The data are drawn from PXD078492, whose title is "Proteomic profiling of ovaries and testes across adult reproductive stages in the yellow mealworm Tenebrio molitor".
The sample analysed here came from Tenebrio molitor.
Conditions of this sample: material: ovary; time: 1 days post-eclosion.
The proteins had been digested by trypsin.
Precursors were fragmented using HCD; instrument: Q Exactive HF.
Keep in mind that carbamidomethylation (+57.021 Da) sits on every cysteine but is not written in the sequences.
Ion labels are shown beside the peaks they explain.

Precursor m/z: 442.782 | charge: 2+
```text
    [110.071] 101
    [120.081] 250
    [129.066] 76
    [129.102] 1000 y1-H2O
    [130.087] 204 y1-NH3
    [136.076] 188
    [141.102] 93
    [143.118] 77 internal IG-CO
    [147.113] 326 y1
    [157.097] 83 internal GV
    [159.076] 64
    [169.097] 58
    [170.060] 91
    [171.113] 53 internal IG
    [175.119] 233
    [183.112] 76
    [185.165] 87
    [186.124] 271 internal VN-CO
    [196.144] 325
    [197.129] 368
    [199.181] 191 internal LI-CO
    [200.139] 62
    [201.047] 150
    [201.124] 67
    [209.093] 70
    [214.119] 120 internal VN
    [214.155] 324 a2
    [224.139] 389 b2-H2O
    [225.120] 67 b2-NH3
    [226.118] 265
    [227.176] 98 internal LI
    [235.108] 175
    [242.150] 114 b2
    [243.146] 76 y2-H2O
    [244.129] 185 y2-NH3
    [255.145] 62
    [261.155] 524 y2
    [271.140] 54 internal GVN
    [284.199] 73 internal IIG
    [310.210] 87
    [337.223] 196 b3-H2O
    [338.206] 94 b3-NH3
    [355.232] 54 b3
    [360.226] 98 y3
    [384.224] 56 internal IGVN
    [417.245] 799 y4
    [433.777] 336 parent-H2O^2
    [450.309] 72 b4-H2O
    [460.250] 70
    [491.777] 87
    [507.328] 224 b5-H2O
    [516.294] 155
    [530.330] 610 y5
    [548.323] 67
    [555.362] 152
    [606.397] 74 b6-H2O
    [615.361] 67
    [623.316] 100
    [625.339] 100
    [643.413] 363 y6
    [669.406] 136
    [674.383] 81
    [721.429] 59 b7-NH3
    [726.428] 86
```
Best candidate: QLIIGVNK (almost certain, 99%)
PTMs: none | Share of listed intensity explained: 64% | Bonds covered: 6 of 7 | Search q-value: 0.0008 | Species: Tenebrio molitor